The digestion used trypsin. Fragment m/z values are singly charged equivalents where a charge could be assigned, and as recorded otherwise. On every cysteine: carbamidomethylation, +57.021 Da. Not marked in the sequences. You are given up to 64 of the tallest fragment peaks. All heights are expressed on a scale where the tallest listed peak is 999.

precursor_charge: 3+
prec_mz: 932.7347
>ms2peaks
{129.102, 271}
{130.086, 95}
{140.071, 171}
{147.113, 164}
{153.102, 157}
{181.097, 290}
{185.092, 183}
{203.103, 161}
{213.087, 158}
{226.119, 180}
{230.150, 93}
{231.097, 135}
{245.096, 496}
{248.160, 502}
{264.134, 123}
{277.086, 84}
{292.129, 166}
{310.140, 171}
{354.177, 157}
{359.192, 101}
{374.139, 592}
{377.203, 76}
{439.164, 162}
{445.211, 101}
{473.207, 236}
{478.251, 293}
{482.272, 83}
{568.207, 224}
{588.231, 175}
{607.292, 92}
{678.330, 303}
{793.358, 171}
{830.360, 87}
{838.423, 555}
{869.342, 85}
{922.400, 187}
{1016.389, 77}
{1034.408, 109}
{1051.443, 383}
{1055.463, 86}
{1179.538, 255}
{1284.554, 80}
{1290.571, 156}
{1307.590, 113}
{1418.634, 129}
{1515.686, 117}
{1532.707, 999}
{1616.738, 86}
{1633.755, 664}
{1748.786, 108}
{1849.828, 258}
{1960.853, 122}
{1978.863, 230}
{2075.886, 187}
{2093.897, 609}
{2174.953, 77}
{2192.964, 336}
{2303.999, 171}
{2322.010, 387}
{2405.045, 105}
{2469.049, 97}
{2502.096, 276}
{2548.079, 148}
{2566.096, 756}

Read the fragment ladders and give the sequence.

With a charge of 3+, the precursor at m/z 932.7347 amounts to 2795.182 Da as a neutral molecule.

y ladder as read from the C-terminus, with water plus a proton (19.018) as the base:
y1 147.113: +128.095 = K
y2 248.160: +101.047 = T
y3 377.203: +129.043 = E
y4 478.251: +101.048 = T
y5 607.292: +129.041 = E
y6 678.330: +71.038 = A
y7 793.358: +115.028 = D
y8 922.400: +129.042 = E
y9 1051.443: +129.043 = E
y10 1179.538: +128.095 = K
y11 1307.590: +128.052 = Q
y13 1532.707: +225.117 = possibly P + Q
y14 1633.755: +101.048 = T
y15 1748.786: +115.031 = D
y16 1849.828: +101.042 = T
y17 1978.863: +129.035 = E
y18 2093.897: +115.034 = D
y19 2192.964: +99.067 = V
y20 2322.010: +129.046 = E
y21 2469.049: +147.039 = M(+15.99)
y22 2566.096: +97.047 = P
Between the last y ion and the whole peptide (MH+): 230.09 = possibly E + T, or M + V

Sequence with mass gaps: [230.09 Da]PM[Oxidation]EVDETDT[225.117 Da]QKEEDAETETK.

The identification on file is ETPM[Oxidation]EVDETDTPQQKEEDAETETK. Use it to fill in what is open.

230.09: ET, 230.090 by calculation
225.117: PQ, 225.111 by calculation
Whole peptide: calculated 2795.181 Da, measured 2795.182.

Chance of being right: 0.99
Interpreted peaks: 129.102 -> y1-H2O | 130.086 -> y1-NH3 | 147.113 -> y1 | 203.103 -> a2 | 213.087 -> b2-H2O | 226.119 -> PQ internal | 230.150 -> y2-H2O | 231.097 -> b2 | 245.096 -> PM[Oxidation] internal | 248.160 -> y2 | 277.086 -> M[Oxidation]E internal | 310.140 -> b3-H2O | 354.177 -> PQQ internal | 359.192 -> y3-H2O | 374.139 -> PM[Oxidation]E internal | 377.203 -> y3 | 473.207 -> PM[Oxidation]EV internal | 478.251 -> y4 | 482.272 -> PQQK internal | 588.231 -> PM[Oxidation]EVD internal | 607.292 -> y5 | 678.330 -> y6 | 793.358 -> y7 | 922.400 -> y8 | 1034.408 -> y9-NH3 | 1051.443 -> y9 | 1179.538 -> y10 | 1290.571 -> y11-NH3 | 1307.590 -> y11 | 1418.634 -> y12-NH3 | 1515.686 -> y13-NH3 | 1532.707 -> y13 | 1616.738 -> y14-NH3 | 1633.755 -> y14 | 1748.786 -> y15 | 1849.828 -> y16 | 1960.853 -> y17-H2O | 1978.863 -> y17 | 2075.886 -> y18-H2O | 2093.897 -> y18 | 2174.953 -> y19-H2O | 2192.964 -> y19 | 2303.999 -> y20-H2O | 2322.010 -> y20 | 2405.045 -> y21-CH4SO | 2469.049 -> y21 | 2502.096 -> y22-CH4SO | 2548.079 -> y22-H2O | 2566.096 -> y22